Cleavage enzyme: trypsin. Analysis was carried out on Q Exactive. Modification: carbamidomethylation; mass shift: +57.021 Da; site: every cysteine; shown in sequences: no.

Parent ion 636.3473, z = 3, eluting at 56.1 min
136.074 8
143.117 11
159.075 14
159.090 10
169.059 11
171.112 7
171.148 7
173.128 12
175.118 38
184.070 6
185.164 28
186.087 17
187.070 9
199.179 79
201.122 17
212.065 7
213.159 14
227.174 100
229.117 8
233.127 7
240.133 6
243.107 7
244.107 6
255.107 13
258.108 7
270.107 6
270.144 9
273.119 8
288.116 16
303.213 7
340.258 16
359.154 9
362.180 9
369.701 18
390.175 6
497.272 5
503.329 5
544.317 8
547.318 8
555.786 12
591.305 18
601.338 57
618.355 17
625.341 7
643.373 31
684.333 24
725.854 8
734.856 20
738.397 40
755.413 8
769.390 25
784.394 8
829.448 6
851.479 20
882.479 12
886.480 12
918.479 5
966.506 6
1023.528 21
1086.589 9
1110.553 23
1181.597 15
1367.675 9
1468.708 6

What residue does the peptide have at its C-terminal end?
Arginine (R).

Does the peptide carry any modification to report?
No, nothing to report.

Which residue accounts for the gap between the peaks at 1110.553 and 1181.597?
Observed difference: 71.044. Matching residue: alanine (A). Residue mass: 71.037.

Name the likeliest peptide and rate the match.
{"ILIVTGEASGDLHGANLAR": "firm, 99%"}

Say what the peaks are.
159.075 -> TG internal, 169.059 -> GE-H2O internal, 173.128 -> VT-CO internal, 175.118 -> y1, 185.164 -> IV-CO internal, 186.087 -> AN internal, 187.070 -> GE internal, 199.179 -> a2, 201.122 -> VT internal, 213.159 -> IV internal, 227.174 -> b2, 229.117 -> DL internal, 243.107 -> GAN internal, 258.108 -> GEA internal, 270.107 -> TGE-H2O internal, 288.116 -> TGE internal, 340.258 -> b3, 359.154 -> TGEA internal, 369.701 -> y7 2+, 544.317 -> y5, 555.786 -> y11 2+, 591.305 -> y12 2+, 601.338 -> y6, 684.333 -> y14 2+, 725.854 -> y15-H2O 2+, 734.856 -> y15 2+, 738.397 -> y7, 784.394 -> y16 2+, 851.479 -> y8, 966.506 -> y9, 1023.528 -> y10, 1110.553 -> y11, 1181.597 -> y12, 1468.708 -> y15

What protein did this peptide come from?
Lipid-A-disaccharide synthase (lpxB, A0A0K2GG48), residues 4 to 22.